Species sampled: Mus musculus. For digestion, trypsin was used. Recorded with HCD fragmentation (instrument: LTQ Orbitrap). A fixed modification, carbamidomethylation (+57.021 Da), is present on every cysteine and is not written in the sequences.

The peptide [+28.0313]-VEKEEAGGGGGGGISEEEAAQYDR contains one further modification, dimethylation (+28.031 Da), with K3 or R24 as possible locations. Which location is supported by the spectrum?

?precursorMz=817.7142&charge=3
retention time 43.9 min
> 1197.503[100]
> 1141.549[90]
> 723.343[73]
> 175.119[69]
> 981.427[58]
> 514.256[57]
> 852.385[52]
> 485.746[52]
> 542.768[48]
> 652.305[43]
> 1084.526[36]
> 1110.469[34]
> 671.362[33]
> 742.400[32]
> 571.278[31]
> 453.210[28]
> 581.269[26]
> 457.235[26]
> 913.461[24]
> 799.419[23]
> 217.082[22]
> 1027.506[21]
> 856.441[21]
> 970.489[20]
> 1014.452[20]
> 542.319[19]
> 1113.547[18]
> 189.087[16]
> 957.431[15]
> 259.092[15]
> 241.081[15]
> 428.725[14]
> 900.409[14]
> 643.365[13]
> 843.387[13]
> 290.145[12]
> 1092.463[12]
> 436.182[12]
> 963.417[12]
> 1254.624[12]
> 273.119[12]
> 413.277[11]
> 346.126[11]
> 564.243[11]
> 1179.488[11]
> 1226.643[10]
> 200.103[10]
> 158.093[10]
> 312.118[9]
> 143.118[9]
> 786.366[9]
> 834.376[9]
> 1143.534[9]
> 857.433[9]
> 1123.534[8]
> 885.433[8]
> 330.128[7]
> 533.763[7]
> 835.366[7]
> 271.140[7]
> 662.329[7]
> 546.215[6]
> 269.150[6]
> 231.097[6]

The modification is located at K3, i.e. [+28.0313]-VEK[+28.0313]EEAGGGGGGGISEEEAAQYDR. Localization to K3 is in line with y(6) at 723.343, b(13) at 1141.549 and y(10) at 1197.503; localization to R24 is not.

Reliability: 90%
Fragment ions:
mz,ion
158.093,y(1)-NH3
175.119,y(1)
189.087,internal SE-CO
200.103,internal AQ
217.082,internal SE
231.097,internal EE-CO
241.081,internal EE-H2O
259.092,internal EE
271.140,internal AAQ
273.119,y(2)-NH3
290.145,y(2)
312.118,internal EEA-H2O
330.128,internal EEA
346.126,internal SEE
413.277,b(3)
428.725,b(8)^2+
436.182,y(3)-NH3
453.210,y(3)
457.235,b(9)^2+
485.746,b(10)^2+
514.256,b(11)^2+
533.763,b(12)-H2O^2+
542.319,b(4)
542.768,b(12)^2+
564.243,y(4)-NH3
571.278,b(13)^2+
581.269,y(4)
643.365,a(5)
652.305,y(5)
662.329,b(15)-H2O^2+
671.362,b(5)
723.343,y(6)
742.400,b(6)
799.419,b(7)
834.376,y(7)-H2O
835.366,y(7)-NH3
852.385,y(7)
856.441,b(8)
913.461,b(9)
963.417,y(8)-H2O
970.489,b(10)
981.427,y(8)
1027.506,b(11)
1084.526,b(12)
1092.463,y(9)-H2O
1110.469,y(9)
1113.547,a(13)
1123.534,b(13)-H2O
1141.549,b(13)
1179.488,y(10)-H2O
1197.503,y(10)
1226.643,a(14)
1254.624,b(14)